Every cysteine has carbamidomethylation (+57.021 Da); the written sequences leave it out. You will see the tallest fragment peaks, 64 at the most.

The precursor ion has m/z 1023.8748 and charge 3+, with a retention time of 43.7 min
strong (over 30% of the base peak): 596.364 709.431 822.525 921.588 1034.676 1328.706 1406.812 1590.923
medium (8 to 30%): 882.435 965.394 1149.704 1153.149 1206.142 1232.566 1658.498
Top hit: SEVVGYMGDDNLAKALEGADLVIIPAGVPR - 0.60
Neutral mass: 3068.603 Da
Peak labels: 709.431 = y7; 822.525 = y8; 921.588 = y9; 1034.676 = y10; 1149.704 = y11; 1406.812 = y14; 1590.923 = y16

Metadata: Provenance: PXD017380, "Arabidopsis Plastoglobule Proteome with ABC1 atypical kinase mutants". Sample from Arabidopsis thaliana. Proteins were digested with trypsin. These spectra were measured on Q Exactive.